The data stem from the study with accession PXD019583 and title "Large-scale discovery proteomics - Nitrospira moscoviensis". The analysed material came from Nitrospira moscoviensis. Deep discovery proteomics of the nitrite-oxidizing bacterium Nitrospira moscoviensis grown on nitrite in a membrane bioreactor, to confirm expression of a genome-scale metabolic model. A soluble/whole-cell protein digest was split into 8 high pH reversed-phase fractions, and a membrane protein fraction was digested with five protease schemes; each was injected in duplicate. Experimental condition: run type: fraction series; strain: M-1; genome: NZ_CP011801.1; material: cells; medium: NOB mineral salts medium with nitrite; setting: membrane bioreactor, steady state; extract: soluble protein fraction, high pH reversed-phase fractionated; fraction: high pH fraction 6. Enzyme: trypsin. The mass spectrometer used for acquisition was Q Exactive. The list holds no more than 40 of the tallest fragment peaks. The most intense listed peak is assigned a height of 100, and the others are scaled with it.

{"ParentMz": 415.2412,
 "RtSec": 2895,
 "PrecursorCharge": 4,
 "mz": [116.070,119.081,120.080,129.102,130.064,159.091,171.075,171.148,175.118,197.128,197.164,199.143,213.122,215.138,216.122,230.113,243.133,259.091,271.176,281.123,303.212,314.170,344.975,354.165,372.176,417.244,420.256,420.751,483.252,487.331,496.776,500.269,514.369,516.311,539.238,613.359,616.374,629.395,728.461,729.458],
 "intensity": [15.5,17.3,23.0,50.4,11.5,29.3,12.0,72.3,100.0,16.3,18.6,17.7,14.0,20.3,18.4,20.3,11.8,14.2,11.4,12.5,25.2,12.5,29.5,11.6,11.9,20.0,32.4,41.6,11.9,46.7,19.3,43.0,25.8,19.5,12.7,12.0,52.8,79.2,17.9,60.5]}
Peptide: KIEELSTQLEALKR [99%]
Elemental formula: C72H128N20O24; Share of listed intensity explained: 39%; Bonds covered: 6 of 13; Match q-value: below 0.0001; Protein: Outer membrane lipoprotein BamD-like domain-containing protein (NITMOv2_2231, A0A0K2GDF4); Residues: 214-227; Protein's organism: Nitrospira moscoviensis; Neutral mass: 1656.936 Da; Residues the ladder does not order: K1-E4, L5-Q8, A11-L12
Peak annotations: {"y(1)+": 175.118, "y(2)+": 303.212, "int(IEE-H2O)": 354.165, "int(IEE)": 372.176, "y(7)-H2O++": 420.256, "y(7)-NH3++": 420.751, "y(4)+": 487.331, "b(4)+": 500.269, "y(5)+": 616.374, "y(6)+": 729.458}
Another precursor seems to contribute: VVDLILR, charge 2, m/z 414.27; its peaks: b(2)+ 199.143, b(3)+ 314.170, y(4)+ 514.369, y(5)+ 629.395, y(6)+ 728.461